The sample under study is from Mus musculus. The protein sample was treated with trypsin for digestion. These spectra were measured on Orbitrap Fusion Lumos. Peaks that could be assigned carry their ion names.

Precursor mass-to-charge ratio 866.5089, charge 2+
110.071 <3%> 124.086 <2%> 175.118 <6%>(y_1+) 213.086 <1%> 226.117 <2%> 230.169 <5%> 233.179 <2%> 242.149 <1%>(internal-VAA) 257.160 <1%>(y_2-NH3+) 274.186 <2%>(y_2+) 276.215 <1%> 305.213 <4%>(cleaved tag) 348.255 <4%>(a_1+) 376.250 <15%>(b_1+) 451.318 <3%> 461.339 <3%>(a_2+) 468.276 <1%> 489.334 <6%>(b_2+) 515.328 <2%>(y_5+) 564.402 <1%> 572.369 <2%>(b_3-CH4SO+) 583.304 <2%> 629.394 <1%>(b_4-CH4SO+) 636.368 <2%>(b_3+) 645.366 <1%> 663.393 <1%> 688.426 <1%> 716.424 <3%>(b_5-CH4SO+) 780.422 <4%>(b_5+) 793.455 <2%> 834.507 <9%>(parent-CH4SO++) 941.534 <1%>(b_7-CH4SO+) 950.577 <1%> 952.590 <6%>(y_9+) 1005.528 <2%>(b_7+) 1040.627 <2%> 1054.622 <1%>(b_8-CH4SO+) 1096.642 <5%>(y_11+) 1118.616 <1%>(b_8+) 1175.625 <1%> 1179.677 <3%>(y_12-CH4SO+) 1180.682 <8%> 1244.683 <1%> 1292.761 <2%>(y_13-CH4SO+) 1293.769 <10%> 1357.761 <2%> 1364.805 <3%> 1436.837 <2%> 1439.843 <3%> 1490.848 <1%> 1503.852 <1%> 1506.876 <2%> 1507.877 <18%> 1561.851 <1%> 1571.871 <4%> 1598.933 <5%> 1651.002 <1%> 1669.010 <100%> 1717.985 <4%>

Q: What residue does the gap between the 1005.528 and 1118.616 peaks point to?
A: A difference of 113.088 is observed; it matches leucine or isoleucine (L/I), residue mass 113.084.

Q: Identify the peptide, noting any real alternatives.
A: [TMTpro]-ALM[Oxidation]GSPQLVAAVVR
Chance of being right: 99%

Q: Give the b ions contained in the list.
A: b1, b2, b3, b5, b7 and b8.

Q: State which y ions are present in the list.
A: y1, y2, y5, y9 and y11.